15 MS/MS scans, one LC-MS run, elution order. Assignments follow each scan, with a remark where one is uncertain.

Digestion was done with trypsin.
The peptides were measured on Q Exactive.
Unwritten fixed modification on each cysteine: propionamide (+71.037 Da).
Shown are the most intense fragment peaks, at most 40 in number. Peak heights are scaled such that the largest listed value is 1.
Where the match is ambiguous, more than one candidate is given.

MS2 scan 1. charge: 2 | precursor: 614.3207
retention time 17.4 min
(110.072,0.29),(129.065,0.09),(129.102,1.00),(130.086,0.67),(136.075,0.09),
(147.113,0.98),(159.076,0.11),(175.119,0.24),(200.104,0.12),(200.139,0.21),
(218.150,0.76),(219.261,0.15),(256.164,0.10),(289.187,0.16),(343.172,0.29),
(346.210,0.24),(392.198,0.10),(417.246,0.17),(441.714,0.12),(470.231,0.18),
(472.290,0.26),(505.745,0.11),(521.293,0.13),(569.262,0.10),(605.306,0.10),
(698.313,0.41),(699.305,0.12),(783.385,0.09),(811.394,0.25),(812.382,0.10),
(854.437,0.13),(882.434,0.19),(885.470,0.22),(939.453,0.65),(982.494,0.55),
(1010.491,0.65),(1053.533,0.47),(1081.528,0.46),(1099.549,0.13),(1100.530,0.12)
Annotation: internal-AG 129.065; y1-H2O 129.102; y1-NH3 130.086; y1 147.113; a2 159.076; internal-AGA 200.104; y2-H2O 200.139; y2 218.150; y3 289.187; b3 343.172; y4 346.210; y5 417.246; b9^2 470.231; b10^2 505.745; y10^2 521.293; b5 569.262; b6 698.313; b7 811.394; a8 854.437; b8 882.434; y9 885.470; b9 939.453; a10 982.494; b10 1010.491; a11 1053.533; b11 1081.528
Best candidate: GERPEEIAGAAK
How sure: 99%
PTMs: none
Precursor error: +1.1 ppm

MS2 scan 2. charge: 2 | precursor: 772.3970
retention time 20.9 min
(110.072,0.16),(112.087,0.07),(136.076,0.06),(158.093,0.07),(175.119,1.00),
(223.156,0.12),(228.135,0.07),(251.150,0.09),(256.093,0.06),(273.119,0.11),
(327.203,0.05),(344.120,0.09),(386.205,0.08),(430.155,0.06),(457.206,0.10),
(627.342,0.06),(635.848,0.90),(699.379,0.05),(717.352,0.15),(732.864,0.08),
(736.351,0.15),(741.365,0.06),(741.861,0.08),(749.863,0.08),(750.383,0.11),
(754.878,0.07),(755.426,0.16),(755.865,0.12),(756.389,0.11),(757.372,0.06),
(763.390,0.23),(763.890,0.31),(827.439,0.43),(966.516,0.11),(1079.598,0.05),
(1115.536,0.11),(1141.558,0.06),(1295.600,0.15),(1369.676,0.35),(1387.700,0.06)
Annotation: R-NH3 immonium 112.087; y1-NH3 158.093; y1 175.119; b3-H2O 256.093; y2-NH3 273.119; y3-NH3 386.205; b5-H2O 430.155; y11^2 635.848; b7 717.352; parent-H2O^2 763.390; parent-NH3^2 763.890; y7 827.439; y8-NH3 966.516; y9-NH3 1079.598; b11 1141.558; b13 1369.676
Best candidate: GTDSSIRPQQALDR
How sure: 90%
PTMs: none
Precursor error: +2.9 ppm

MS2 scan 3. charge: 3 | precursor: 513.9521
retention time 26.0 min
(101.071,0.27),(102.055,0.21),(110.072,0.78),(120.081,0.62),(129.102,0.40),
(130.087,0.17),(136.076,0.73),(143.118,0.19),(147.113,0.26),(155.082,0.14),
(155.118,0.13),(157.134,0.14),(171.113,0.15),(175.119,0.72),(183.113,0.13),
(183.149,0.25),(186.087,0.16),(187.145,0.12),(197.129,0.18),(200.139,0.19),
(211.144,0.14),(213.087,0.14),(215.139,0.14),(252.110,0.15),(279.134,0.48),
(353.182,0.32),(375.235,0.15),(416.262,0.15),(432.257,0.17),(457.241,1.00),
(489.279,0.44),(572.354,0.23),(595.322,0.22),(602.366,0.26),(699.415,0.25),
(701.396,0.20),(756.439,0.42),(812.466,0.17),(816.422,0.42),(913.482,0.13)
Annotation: Q immonium 101.071; H immonium 110.072; F immonium 120.081; y1 175.119; y3 375.235; y4 489.279; y5 602.366; y6 699.415; y7 756.439
Best candidate: GKHFSVQGPLNISR
How sure: 90%
PTMs: none
Precursor error: +1.8 ppm

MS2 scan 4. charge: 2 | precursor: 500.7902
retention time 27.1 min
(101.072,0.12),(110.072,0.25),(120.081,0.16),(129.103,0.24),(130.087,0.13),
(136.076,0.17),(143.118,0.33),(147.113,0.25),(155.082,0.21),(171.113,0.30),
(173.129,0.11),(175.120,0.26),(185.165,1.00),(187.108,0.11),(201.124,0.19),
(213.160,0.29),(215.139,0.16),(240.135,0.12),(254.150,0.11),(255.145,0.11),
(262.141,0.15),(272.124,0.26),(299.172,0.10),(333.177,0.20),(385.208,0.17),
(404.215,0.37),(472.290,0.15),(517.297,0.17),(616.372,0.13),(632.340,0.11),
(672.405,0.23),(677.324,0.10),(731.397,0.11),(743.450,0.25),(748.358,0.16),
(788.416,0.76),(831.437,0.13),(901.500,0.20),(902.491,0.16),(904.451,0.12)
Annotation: y1-H2O 129.103; y1-NH3 130.087; internal-LG-CO 143.118; y1 147.113; internal-LG 171.113; a2 185.165; b2 213.160; y2 262.141; internal-GDV 272.124; y3 333.177; b4 385.208; y4 404.215; y5 517.297; y6 616.372; y7 731.397; y8 788.416; y9 901.500
Best candidate: VLGDVIAADK
How sure: 99%
PTMs: none
Precursor error: +5.8 ppm

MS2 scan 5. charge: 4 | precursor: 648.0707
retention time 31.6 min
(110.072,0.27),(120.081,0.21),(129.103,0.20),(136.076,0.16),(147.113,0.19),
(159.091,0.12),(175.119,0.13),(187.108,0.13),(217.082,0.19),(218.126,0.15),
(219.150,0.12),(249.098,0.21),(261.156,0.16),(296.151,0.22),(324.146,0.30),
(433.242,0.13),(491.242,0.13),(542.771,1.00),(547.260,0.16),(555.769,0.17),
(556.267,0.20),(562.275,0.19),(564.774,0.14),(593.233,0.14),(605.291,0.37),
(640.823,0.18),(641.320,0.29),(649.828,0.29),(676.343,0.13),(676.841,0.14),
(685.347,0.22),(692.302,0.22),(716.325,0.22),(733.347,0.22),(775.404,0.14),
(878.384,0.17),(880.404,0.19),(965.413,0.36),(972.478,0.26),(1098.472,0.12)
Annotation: H immonium 110.072; y1-H2O 129.103; y1 147.113; internal-VS 187.108; internal-ES 217.082; b2-NH3 249.098; y2 261.156; y4 433.242; b10-H2O^2 555.769; b10-NH3^2 556.267; b10^2 564.774; y6 605.291; b12-H2O^2 640.823; b12-NH3^2 641.320; b12^2 649.828; b13-H2O^2 676.343; b13-H2O^2 13C 676.841; b13^2 685.347; y7-NH3 716.325; y7 733.347
Best candidate: QHPGIHELESIGAVSSDVQGDTANK
How sure: 90%
PTMs: none
Precursor error: +2.7 ppm

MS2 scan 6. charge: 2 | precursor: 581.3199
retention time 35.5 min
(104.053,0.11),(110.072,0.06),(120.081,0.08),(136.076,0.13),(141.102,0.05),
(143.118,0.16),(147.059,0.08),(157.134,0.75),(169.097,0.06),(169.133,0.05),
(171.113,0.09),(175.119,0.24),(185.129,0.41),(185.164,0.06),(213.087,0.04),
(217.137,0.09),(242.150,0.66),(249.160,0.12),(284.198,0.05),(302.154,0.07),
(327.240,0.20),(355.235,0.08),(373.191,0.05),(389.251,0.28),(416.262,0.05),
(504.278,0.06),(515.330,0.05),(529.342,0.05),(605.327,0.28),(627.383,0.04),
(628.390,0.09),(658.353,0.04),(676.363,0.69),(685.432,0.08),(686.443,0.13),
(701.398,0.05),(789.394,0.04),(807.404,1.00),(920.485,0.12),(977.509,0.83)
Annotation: M immonium 104.053; internal-LG-CO 143.118; a2 157.134; internal-LG 171.113; y1 175.119; b2 185.129; b3 242.150; internal-LGL 284.198; internal-GLM 302.154; a4 327.240; b4 355.235; internal-GLMA 373.191; y3 389.251; y4 504.278; y5 605.327; y6 676.363; y7-H2O 789.394; y7 807.404; y8 920.485; y9 977.509
Best candidate: ALGLMATDTLR
How sure: 99%
PTMs: none
Precursor error: +2.5 ppm

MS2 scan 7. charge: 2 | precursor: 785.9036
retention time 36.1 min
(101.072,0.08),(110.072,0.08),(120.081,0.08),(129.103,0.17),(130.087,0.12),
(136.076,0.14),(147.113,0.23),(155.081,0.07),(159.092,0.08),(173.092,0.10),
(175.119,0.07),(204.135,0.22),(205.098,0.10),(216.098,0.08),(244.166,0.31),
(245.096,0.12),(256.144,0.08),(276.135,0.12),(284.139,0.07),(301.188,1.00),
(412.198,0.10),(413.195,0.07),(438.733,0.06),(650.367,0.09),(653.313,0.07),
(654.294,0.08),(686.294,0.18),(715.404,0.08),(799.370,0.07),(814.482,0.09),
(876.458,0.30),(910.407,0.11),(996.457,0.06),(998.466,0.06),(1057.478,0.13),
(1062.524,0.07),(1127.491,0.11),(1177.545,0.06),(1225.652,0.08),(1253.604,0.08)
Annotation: a1 101.072; H immonium 110.072; F immonium 120.081; y1-H2O 129.103; y1-NH3 130.087; y1 147.113; internal-PG 155.081; y2 204.135; b2 216.098; internal-QF 276.135; y3 301.188; internal-FHQ 413.195; b7 799.370; b8-NH3 910.407; b9-NH3 1057.478; b11-NH3 1253.604
Best candidate: QSALDFHQFPVPGK
How sure: 90%
PTMs: none
Precursor error: -0.8 ppm

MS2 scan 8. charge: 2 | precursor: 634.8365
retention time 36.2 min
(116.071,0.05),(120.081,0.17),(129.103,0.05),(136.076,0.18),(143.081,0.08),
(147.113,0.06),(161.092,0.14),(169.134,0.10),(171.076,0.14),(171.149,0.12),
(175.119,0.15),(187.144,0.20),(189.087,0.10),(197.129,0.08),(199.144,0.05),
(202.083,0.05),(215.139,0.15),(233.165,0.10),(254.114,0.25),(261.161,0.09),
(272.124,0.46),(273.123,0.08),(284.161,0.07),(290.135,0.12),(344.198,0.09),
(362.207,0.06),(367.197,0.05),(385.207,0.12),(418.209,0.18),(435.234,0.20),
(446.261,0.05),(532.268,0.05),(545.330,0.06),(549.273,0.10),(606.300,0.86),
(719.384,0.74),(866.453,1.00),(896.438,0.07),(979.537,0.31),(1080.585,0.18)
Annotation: F immonium 120.081; Y immonium 136.076; a2 161.092; b2-H2O 171.076; y1 175.119; internal-TL-CO 187.144; b2 189.087; internal-TL-H2O 197.129; internal-TL 215.139; internal-LF-CO 233.165; internal-LF 261.161; b3-H2O 272.124; b3 290.135; internal-TLF-H2O 344.198; internal-TLF 362.207; b4-H2O 385.207; y3-NH3 418.209; y3 435.234; y4 549.273; y5 606.300; y6 719.384; y7 866.453; y8 979.537; y9 1080.585
Best candidate: TSTLFLGNPYR
How sure: 99%
PTMs: none
Precursor error: +1.9 ppm

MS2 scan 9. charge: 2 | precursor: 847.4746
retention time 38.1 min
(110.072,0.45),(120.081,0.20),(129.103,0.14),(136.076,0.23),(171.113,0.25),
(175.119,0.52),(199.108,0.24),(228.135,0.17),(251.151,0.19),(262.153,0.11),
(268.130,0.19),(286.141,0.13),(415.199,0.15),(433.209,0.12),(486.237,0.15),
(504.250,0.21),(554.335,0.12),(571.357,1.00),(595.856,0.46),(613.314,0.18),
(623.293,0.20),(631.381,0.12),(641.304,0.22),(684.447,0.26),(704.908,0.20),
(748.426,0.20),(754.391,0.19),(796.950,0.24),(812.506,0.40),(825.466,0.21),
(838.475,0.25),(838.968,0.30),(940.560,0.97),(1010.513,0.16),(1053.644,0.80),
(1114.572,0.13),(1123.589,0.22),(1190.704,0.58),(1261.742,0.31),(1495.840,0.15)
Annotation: H immonium 110.072; F immonium 120.081; a2 171.113; y1 175.119; b2 199.108; internal-HL 251.151; b3-H2O 268.130; b3 286.141; b4-H2O 415.199; b4 433.209; b5-H2O 486.237; b5 504.250; y5-NH3 554.335; y5 571.357; y10^2 595.856; a6 613.314; b6-H2O 623.293; y11^2 631.381; b6 641.304; y6 684.447; y12^2 704.908; y13^2 748.426; b7 754.391; y14^2 796.950; y7 812.506; parent-H2O^2 838.475; parent-NH3^2 838.968; y8 940.560; b9 1010.513; y9 1053.644; b10 1123.589; y10 1190.704; y11 1261.742; y13 1495.840
Best candidate: TPSFAHLQQIPSVIR
How sure: 99%
PTMs: none
Precursor error: +2.1 ppm

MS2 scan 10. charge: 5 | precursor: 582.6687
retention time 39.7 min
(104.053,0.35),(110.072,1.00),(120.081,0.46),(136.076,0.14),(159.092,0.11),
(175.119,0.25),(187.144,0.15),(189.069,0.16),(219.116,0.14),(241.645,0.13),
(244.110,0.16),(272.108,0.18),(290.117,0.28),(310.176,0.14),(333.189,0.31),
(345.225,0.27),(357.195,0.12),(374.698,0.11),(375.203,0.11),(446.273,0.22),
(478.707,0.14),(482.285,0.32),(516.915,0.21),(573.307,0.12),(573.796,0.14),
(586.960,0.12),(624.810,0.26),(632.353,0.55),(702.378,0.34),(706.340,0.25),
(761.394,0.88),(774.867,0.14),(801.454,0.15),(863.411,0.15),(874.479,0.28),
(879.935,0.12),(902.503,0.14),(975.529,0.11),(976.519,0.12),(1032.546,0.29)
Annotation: M immonium 104.053; H immonium 110.072; F immonium 120.081; Y immonium 136.076; W immonium 159.092; y1 175.119; y4^2 241.645; internal-GW 244.110; y5^2 310.176; y3 345.225; y6^2 374.698; y4 482.285; y13^3 516.915; y15^3 586.960; y11^2 624.810; y12^2 706.340; y13^2 774.867; y7 863.411; y15^2 879.935
Best candidate: MVDFHGWMM[Oxidation]PLHYGSQIDEHHAVR
How sure: 30%
Close rivals: MVDFHGWM[Oxidation]MPLHYGSQIDEHHAVR (25%); M[Oxidation]VDFHGWMMPLHYGSQIDEHHAVR (20%); M[Oxidation]VDFHGWMMPLHYGSQLDEHHAVR (20%)
Probable second peptide in the scan: MGTIEWLGTR, 2+, precursor 582.30. Ions: b2 189.069; b3 290.117; y3 333.189; y4 446.273; y5 632.353; y6 761.394; y7 874.479; y8 975.529; y9 1032.546

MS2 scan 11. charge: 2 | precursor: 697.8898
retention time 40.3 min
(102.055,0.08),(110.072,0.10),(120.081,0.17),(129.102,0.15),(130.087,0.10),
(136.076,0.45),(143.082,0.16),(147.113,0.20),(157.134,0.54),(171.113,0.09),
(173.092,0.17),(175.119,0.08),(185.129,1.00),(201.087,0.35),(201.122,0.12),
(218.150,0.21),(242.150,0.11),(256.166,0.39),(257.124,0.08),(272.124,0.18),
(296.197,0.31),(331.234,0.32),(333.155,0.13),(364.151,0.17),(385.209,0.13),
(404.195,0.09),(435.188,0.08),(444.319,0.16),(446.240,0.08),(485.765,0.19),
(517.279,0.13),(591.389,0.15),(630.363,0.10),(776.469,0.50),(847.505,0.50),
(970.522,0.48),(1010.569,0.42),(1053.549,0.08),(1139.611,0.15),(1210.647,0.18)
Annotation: E immonium 102.055; F immonium 120.081; y1-H2O 129.102; y1-NH3 130.087; Y immonium 136.076; internal-AA 143.082; y1 147.113; a2 157.134; internal-AE-CO 173.092; b2 185.129; internal-AE 201.087; y2-NH3 201.122; y2 218.150; b3 256.166; internal-AGQ 257.124; internal-AAE 272.124; y3 331.234; internal-GQF 333.155; internal-AEY 364.151; b4 385.209; internal-AGQF 404.195; internal-AAEY 435.188; y4 444.319; internal-GQFI 446.240; y5 591.389; y7 776.469; y8 847.505; y9 1010.569; y10 1139.611; y11 1210.647
Best candidate: LAAEYAGQFILAK
How sure: 85%
Close rivals: LAAEYAGQFLLAK (15%)
Leucine and isoleucine cannot be told apart here.
PTMs: none
Precursor error: +3.2 ppm

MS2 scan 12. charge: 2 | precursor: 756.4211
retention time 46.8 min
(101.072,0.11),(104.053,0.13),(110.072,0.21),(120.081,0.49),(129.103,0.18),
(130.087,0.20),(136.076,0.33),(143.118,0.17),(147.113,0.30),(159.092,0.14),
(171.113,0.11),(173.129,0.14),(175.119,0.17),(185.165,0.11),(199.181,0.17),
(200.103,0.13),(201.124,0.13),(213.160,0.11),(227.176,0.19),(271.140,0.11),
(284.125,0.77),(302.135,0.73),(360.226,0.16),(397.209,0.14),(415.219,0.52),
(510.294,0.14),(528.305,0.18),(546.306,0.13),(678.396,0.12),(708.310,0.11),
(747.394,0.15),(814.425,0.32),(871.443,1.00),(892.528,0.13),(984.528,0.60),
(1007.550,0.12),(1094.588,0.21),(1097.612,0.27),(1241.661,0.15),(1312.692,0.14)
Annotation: y1-H2O 129.103; y1-NH3 130.087; internal-LG-CO 143.118; y1 147.113; W immonium 159.092; internal-LG 171.113; internal-VL-CO 185.165; internal-LL-CO 199.181; internal-VL 213.160; internal-LL 227.176; b3-H2O 284.125; b3 302.135; y3 360.226; b4-H2O 397.209; b4 415.219; b5-H2O 510.294; b5 528.305; y4 546.306; y7 814.425; y8 871.443; y9 984.528; y10 1097.612
Best candidate: DSVLLLGGPNWNVK
How sure: 90%
PTMs: none
Precursor error: +8.8 ppm
Probable second peptide in the scan: QAAFSDTIFVVGTR, 2+, precursor 756.41. Ions: y1 175.119; b2 200.103; b3 271.140; y6 678.396; y8 892.528; y9 1007.550; y10 1094.588; y11 1241.661; y12 1312.692

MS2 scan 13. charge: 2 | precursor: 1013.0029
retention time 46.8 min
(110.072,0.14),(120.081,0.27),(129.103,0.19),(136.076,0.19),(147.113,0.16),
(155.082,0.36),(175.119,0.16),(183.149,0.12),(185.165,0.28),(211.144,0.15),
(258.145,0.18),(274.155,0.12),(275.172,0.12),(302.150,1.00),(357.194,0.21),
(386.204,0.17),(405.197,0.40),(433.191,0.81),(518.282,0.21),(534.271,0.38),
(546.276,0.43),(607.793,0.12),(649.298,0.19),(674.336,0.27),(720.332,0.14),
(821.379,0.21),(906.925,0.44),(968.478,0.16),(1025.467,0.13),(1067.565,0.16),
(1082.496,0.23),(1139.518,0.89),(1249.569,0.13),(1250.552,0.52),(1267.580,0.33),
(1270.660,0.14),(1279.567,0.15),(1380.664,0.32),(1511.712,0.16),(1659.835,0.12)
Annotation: F immonium 120.081; y1-H2O 129.103; y1 147.113; internal-PG 155.082; internal-IP-CO 183.149; a2 185.165; internal-IP 211.144; y2-NH3 258.145; y2 275.172; internal-PGF 302.150; y3-NH3 386.204; internal-PGFM 433.191; y4 534.271; internal-PGFMI 546.276; y5 649.298; internal-PGFMIQ 674.336; y6 720.332; y7 821.379; y17^2 906.925; y9 1025.467; y10 1082.496; y11 1139.518; y12-H2O 1249.569; y12-NH3 1250.552; y12 1267.580; y13 1380.664; y14 1511.712
Best candidate: VIPGFMIQGGGFTADMQQK
How sure: 99%
PTMs: none
Precursor error: +2.6 ppm

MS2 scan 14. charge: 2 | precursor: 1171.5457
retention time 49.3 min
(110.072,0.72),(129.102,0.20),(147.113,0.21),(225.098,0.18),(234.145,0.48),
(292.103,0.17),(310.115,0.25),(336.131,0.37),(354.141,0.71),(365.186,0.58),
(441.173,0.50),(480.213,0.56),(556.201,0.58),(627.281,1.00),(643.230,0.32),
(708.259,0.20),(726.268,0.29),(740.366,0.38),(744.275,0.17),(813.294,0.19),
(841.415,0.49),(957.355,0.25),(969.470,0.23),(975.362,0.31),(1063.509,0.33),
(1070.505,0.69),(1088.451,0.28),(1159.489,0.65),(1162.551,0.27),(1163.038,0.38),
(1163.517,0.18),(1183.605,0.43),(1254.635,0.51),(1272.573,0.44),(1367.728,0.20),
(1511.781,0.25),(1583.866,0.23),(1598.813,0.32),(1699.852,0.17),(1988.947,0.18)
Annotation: H immonium 110.072; y1-H2O 129.102; y1 147.113; internal-HS 225.098; y2 234.145; b3-H2O 336.131; b3 354.141; y3 365.186; b4 441.173; y4 480.213; b5 556.201; y5 627.281; b6 643.230; b7-H2O 726.268; y6 740.366; b7 744.275; b8-H2O 813.294; y7 841.415; b10-H2O 957.355; y8 969.470; b10 975.362; y20^2 1063.509; b11 1088.451; b12 1159.489; parent-H2O^2 1162.551; parent-NH3^2 1163.038; y10 1183.605; y11 1254.635; b13 1272.573; y12 1367.728; y14 1511.781; y15 1598.813; y16 1699.852; y19 1988.947
Best candidate: DTHSDSTSGSLALTQTIFDMSK
How sure: 99%
PTMs: none
Precursor error: +1.1 ppm

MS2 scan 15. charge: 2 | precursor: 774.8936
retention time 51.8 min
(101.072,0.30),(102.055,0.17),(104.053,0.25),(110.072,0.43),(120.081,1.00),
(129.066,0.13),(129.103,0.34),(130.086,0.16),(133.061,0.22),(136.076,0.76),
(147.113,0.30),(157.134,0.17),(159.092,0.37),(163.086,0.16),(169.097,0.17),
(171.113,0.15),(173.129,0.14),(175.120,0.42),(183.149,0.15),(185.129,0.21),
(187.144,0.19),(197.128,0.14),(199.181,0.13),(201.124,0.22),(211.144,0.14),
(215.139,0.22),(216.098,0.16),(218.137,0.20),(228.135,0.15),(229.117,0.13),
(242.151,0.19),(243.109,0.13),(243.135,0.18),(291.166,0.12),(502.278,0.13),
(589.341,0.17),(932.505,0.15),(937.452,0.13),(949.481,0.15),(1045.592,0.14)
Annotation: a2 101.072; E immonium 102.055; M immonium 104.053; b2 129.066; y1-H2O 129.103; y1-NH3 130.086; y1 147.113; b3 243.109; y8 932.505; y9 1045.592
Best candidate: AGNCSLEEVIMAIK
How sure: 90%
PTMs: only the fixed ones
Precursor error: +2.5 ppm